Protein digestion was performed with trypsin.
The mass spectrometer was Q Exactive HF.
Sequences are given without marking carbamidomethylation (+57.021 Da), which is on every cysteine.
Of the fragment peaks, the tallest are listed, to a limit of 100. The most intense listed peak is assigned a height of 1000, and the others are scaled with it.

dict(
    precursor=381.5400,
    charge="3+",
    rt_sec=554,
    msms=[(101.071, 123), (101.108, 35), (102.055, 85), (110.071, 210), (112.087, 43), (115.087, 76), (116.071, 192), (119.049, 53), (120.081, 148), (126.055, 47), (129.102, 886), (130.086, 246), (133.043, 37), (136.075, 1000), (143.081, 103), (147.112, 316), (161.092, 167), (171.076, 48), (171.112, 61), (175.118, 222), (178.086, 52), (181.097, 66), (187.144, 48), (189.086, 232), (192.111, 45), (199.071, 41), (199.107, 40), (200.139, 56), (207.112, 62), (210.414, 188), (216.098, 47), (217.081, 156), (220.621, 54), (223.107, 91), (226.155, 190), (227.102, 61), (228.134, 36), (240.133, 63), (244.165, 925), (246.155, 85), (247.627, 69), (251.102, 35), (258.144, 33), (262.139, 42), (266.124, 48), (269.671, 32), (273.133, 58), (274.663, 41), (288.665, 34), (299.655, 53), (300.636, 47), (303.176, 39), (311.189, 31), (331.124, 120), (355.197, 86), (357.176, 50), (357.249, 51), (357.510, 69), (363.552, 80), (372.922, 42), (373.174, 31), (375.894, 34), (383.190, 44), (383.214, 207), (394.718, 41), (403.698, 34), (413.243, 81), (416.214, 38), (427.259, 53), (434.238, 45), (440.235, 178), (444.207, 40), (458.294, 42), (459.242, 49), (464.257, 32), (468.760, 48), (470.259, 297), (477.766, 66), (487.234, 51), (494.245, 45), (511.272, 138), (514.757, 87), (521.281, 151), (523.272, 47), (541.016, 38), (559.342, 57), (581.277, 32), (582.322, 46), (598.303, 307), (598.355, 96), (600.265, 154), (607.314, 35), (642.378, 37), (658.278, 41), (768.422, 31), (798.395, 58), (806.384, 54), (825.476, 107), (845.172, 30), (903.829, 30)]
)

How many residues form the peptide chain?
Number of residues: 10.

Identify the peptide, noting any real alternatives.
1. TSENIKPEPK 0.99

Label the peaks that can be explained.
y2+ at 244.17, y1-H2O+ at 129.10, y1+ at 147.11, y4+ at 470.26, y1-NH3+ at 130.09, b2+ at 189.09, y2-H2O+ at 226.16, a2+ at 161.09, y9++ at 521.28, int(SEN) at 331.12, y7+ at 825.48, y5+ at 598.36, y3-H2O+ at 355.20, E immonium at 102.06, y7++ at 413.24, y8++ at 477.77, int(ENI) at 357.18, b2-H2O+ at 171.08, y8-H2O++ at 468.76, int(SENI) at 444.21, K immonium at 101.11

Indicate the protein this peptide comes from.
Microtubule-actin cross-linking factor 1-like (LOC116304392, A0A6P8IUX8, Actinia tenebrosa), residues 3390 to 3399.